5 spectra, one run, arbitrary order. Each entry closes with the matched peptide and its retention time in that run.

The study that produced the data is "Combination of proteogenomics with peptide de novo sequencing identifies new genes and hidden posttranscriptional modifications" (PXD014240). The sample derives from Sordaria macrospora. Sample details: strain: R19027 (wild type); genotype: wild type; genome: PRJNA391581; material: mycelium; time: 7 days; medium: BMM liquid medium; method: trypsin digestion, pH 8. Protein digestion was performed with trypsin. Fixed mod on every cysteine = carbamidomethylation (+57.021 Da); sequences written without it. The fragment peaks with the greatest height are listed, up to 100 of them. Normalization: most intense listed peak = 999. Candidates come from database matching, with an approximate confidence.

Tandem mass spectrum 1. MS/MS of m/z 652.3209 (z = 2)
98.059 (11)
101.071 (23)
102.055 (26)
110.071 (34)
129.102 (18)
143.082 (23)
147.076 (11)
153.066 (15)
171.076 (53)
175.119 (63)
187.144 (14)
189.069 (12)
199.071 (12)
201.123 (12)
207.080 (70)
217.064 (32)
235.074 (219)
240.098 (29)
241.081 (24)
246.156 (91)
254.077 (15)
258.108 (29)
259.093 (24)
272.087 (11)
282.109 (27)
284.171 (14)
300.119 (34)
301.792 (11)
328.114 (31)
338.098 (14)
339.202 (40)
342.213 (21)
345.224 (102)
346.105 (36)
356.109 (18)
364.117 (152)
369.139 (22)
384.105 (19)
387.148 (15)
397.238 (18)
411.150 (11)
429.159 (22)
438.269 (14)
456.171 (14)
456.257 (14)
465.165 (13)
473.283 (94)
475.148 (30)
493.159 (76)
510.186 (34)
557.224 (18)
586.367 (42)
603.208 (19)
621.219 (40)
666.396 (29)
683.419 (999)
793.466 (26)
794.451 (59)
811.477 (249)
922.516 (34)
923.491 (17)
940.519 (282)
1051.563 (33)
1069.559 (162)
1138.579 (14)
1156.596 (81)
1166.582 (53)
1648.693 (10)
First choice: M(ox)SEEQPLQVAR
Posterior probability: 0.99
Other candidates: -
Fragment assignments: y1 175.119 | y2 246.156 | y3 345.224 | y4 473.283 | y5 586.367 | y6 683.419 | y6++ 342.213 | y7 811.477 | y8 940.519 | y9 1069.559 | y10 1156.596 | b2 235.074 | b3 364.117 | b4 493.159 | b5 621.219 | y4-NH3 456.257 | y6-NH3 666.396 | y7-NH3 794.451 | y8-H2O 922.516 | y8-NH3 923.491 | y10-H2O 1138.579 | b2-CH4SO 171.076 | b2-H2O 217.064 | b3-CH4SO 300.119 | b3-H2O 346.105 | b4-CH4SO 429.159 | b4-H2O 475.148 | b5-H2O 603.208 | a2 207.080 | a4 465.165 | internal EQ-H2O 240.098 | internal EE-H2O 241.081 | internal EQ 258.108 | internal EE 259.093 | internal QPL 339.202 | internal EEQ-H2O 369.139 | internal EEQ 387.148 | internal PLQV 438.269 | imm Q 101.071 | imm E 102.055
tR = 26.0 min

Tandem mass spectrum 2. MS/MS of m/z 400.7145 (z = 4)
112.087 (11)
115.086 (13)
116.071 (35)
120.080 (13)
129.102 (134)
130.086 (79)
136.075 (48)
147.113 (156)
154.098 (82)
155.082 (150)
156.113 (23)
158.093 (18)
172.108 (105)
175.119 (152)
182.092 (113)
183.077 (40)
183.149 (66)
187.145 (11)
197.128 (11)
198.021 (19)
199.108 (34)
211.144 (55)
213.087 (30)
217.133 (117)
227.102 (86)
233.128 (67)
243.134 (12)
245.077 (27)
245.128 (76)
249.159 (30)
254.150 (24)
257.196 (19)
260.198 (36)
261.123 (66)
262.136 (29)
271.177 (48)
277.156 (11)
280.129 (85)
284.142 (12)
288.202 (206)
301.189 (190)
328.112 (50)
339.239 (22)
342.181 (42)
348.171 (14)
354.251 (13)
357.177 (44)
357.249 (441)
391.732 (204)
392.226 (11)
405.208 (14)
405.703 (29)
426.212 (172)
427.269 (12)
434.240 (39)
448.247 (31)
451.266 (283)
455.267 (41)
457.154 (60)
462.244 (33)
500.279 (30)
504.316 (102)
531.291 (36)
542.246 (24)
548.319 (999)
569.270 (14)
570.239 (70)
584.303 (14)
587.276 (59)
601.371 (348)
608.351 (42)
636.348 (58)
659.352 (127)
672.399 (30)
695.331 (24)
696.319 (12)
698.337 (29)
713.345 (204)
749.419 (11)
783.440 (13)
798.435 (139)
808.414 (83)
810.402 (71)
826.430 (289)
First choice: KKPDDELPEPYLR
Posterior probability: 0.99
Other candidates: -
Fragment assignments: y1 175.119 | y2 288.202 | y3 451.266 | y4 548.319 | b2 257.196 | b2++ 129.102 | b3 354.251 | b5 584.303 | b6 713.345 | b6++ 357.177 | b7 826.430 | b8++ 462.244 | y1-NH3 158.093 | y2-NH3 271.177 | y3-NH3 434.240 | y4-NH3 531.291 | y5-H2O 659.352 | b5-NH3++ 284.142 | b6-H2O 695.331 | b6-NH3 696.319 | b6-H2O++ 348.171 | b7-H2O 808.414 | b7-NH3++ 405.208 | a7 798.435 | internal LP-CO 183.149 | internal PE-CO 199.108 | internal LP 211.144 | internal PD 213.087 | internal PE 227.102 | internal PY-CO 233.128 | internal EL 243.134 | internal DE 245.077 | internal YL-CO 249.159 | internal PY 261.123 | internal YL 277.156 | internal PDD 328.112 | internal PDDE 457.154 | internal PDDEL 570.239 | imm R-NH3 112.087 | imm Y 136.075
tR = 30.2 min

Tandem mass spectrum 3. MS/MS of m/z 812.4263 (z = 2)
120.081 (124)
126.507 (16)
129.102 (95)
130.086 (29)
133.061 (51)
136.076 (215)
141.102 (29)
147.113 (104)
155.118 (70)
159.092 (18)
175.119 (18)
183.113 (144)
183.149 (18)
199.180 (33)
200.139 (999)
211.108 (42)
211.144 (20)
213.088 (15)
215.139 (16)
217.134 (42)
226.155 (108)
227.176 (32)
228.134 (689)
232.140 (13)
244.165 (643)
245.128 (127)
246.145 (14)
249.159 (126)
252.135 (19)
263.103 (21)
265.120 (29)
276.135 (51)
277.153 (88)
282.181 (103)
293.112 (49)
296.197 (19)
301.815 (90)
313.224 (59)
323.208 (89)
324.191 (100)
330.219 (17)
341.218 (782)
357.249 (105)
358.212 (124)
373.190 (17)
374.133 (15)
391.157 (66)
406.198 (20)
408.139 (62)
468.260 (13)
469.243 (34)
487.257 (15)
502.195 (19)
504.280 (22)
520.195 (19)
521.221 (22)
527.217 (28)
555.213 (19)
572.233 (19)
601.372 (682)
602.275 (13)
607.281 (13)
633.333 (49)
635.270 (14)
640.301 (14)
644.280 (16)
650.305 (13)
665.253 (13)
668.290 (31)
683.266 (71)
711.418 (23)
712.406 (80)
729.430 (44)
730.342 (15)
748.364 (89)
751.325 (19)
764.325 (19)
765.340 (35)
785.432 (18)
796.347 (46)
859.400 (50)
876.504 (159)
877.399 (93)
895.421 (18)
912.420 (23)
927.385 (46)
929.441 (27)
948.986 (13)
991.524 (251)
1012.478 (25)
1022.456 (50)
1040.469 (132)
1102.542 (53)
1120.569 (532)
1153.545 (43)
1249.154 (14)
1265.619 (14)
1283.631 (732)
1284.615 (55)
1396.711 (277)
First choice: NLLYEDFQPFLPK
Posterior probability: 0.99
Other candidates: -
Fragment assignments: y1 147.113 | y2 244.165 | y3 357.249 | y5 601.372 | y6 729.430 | y7 876.504 | y8 991.524 | y9 1120.569 | y10 1283.631 | y11 1396.711 | b2 228.134 | b3 341.218 | b4 504.280 | b7 895.421 | y1-H2O 129.102 | y1-NH3 130.086 | y2-H2O 226.155 | y6-NH3 712.406 | y10-H2O 1265.619 | b2-NH3 211.108 | b3-H2O 323.208 | b3-NH3 324.191 | b4-NH3 487.257 | b6-H2O 730.342 | a2 200.139 | a3 313.224 | internal LP-CO 183.149 | internal LL-CO 199.180 | internal LP 211.144 | internal PF-CO 217.134 | internal LL 227.176 | internal PF 245.128 | internal LY-CO 249.159 | internal DF 263.103 | internal YE-CO 265.120 | internal FQ 276.135 | internal LY 277.153 | internal YE 293.112 | internal PFL 358.212 | internal FQP 373.190 | internal LYE 406.198 | internal YED 408.139 | internal LYED 521.221 | imm F 120.081 | imm Y 136.076
tR = 86.2 min

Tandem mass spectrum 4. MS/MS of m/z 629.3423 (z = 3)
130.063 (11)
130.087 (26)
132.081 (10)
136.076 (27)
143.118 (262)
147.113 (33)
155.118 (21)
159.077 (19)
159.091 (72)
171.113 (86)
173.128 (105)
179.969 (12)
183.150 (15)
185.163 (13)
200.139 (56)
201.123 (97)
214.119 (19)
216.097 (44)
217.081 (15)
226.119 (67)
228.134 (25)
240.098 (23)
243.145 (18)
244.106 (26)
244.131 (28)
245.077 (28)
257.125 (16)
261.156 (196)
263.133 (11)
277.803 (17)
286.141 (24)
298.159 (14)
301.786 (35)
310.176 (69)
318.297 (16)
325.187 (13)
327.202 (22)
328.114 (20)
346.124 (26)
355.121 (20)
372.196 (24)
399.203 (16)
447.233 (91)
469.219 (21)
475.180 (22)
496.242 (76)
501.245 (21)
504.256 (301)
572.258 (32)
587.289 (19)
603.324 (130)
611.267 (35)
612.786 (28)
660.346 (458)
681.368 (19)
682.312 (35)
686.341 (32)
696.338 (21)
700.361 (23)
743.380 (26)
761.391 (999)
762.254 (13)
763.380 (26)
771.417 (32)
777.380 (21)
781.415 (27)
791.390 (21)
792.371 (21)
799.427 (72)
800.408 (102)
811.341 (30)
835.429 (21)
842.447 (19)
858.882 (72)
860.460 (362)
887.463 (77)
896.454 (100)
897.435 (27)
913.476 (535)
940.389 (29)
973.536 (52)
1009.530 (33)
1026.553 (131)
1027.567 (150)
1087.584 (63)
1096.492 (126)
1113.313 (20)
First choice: LSQQDKVNIVTGVGWNK
Posterior probability: 0.99
Other candidates: -
Fragment assignments: y1 147.113 | y2 261.156 | y3 447.233 | y4 504.256 | y5 603.324 | y6 660.346 | y7 761.391 | y8 860.460 | y9 973.536 | y10 1087.584 | b2 201.123 | b5 572.258 | b6 700.361 | b7 799.427 | b8 913.476 | b9 1026.553 | y1-NH3 130.087 | y2-H2O 243.145 | y2-NH3 244.131 | y7-H2O 743.380 | y7-H2O++ 372.196 | y8-H2O 842.447 | b7-H2O 781.415 | b8-NH3 896.454 | b9-NH3 1009.530 | a2 173.128 | internal TG 159.077 | internal NI-CO 200.139 | internal VN 214.119 | internal SQ 216.097 | internal NI 228.134 | internal GW 244.106 | internal QQ 257.125 | internal VNI 327.202 | imm W 159.091
tR = 44.5 min

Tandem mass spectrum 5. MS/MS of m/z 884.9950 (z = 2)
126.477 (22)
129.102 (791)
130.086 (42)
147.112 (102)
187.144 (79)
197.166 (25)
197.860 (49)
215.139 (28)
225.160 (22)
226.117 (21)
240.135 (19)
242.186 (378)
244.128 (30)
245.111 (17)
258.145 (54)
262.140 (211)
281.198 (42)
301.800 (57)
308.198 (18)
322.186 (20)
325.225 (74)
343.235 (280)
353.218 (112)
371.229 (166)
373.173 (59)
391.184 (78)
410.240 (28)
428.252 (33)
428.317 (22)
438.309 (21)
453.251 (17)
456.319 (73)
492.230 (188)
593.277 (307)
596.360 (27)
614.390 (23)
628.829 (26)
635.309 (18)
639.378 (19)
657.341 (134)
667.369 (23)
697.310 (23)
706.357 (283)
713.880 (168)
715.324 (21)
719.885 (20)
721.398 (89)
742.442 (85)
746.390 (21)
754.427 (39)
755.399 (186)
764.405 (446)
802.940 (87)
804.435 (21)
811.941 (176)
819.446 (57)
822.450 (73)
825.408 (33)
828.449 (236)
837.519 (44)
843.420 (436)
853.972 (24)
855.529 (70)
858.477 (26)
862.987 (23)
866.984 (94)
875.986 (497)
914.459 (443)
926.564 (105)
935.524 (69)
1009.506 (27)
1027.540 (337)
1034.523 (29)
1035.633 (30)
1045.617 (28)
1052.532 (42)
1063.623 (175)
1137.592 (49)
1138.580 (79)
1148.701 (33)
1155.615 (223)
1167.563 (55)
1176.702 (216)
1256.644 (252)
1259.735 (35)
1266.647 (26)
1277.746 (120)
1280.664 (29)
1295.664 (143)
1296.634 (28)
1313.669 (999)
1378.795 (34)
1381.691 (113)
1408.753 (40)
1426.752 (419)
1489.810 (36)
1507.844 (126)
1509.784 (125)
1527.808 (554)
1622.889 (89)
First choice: LKTLGTQLAHLTTEDK
Posterior probability: 0.99
Other candidates: -
Fragment assignments: y1 147.112 | y2 262.140 | y3 391.184 | y4 492.230 | y5 593.277 | y6 706.357 | y7 843.420 | y8 914.459 | y9 1027.540 | y10 1155.615 | y11 1256.644 | y11++ 628.829 | y12 1313.669 | y12++ 657.341 | y13 1426.752 | y13++ 713.880 | y14 1527.808 | y14++ 764.405 | y15++ 828.449 | b2 242.186 | b3 343.235 | b4 456.319 | b6 614.390 | b7 742.442 | b8 855.529 | b9 926.564 | b10 1063.623 | b11 1176.702 | b12 1277.746 | b12++ 639.378 | b13 1378.795 | b14 1507.844 | b14++ 754.427 | b15 1622.889 | b15++ 811.941 | y1-H2O 129.102 | y1-NH3 130.086 | y2-H2O 244.128 | y2-NH3 245.111 | y3-H2O 373.173 | y7-H2O 825.408 | y10-H2O 1137.592 | y10-NH3 1138.580 | y12-H2O 1295.664 | y12-NH3 1296.634 | y13-H2O 1408.753 | y14-H2O 1509.784 | y14-H2O++ 755.399 | y15-H2O++ 819.446 | b2-NH3 225.160 | b3-H2O 325.225 | b4-H2O 438.309 | b8-H2O 837.519 | b10-H2O 1045.617 | b12-H2O 1259.735 | b15-H2O++ 802.940 | a10 1035.633 | precursor-H2O++ 875.986 | internal TL-CO 187.144 | internal TL 215.139 | internal LAH 322.186
tR = 33.6 min